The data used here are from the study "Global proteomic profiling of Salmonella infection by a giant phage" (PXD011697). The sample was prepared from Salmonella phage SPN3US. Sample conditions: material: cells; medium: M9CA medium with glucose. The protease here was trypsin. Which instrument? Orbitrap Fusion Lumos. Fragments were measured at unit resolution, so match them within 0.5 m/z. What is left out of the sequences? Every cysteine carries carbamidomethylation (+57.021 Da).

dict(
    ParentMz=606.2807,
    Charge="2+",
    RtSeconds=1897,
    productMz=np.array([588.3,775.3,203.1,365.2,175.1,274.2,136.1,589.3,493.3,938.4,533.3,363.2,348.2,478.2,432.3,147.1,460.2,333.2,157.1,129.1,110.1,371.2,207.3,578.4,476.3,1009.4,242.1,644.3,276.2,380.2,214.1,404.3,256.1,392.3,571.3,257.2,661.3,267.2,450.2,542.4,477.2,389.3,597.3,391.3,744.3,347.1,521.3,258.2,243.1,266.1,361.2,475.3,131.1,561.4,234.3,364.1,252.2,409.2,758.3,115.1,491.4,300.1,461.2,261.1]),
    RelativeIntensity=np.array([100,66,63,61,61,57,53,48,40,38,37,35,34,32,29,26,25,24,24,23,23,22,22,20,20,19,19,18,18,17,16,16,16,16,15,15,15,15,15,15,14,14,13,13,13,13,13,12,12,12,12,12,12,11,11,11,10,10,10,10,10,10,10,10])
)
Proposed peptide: SDAYNQGLSEK
Estimated confidence: 0.99
Modifications: none | Calculated mass: 1210.5466 Da | Error: +0.2 ppm | Bond coverage: 9 of 10 | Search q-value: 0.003
Assignments:
m/z 147.1: y1
m/z 276.2: y2
m/z 363.2: y3
m/z 476.3: y4
m/z 533.3: y5
m/z 267.2: y5²⁺
m/z 661.3: y6
m/z 775.3: y7
m/z 938.4: y8
m/z 1009.4: y9
m/z 203.1: b2
m/z 274.2: b3
m/z 129.1: y1-H2O
m/z 256.1: b3-H2O
m/z 175.1: a2
m/z 409.2: a4
m/z 597.3: prec-H2O²⁺
m/z 136.1: immonium Y
m/z 364.1: y3 iso1